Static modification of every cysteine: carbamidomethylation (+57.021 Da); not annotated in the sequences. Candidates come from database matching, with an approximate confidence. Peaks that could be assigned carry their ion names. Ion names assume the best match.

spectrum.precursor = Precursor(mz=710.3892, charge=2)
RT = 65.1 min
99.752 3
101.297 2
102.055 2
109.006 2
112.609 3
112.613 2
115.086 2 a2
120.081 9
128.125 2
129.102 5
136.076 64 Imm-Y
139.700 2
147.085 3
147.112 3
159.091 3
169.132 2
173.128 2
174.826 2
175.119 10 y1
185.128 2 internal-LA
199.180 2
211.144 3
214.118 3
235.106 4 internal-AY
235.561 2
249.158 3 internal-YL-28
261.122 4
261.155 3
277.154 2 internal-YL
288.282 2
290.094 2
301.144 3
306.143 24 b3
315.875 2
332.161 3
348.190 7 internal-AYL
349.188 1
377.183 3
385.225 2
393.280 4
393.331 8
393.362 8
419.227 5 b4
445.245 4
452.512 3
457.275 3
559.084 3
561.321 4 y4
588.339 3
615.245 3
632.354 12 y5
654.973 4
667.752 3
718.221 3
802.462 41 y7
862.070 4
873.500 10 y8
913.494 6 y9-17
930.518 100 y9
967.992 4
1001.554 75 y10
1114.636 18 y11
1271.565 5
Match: AAYLAGAGIACILR (99%)
Elemental formula: C63H106N18O17S | Calculated monoisotopic mass: 1418.7704 Da | Error: -4.6 ppm | Bonds covered: 8 of 13 | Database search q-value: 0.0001 | Protein's organism: Schistosoma mansoni | Precursor neutral mass: 1418.764 Da

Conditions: Source organism: Schistosoma mansoni. The sample: material: esophageal fragment of adult worm; time: adult, 45 days after mouse infection. Proteolysis: trypsin. The mass spectrometer used for acquisition was Q Exactive HF.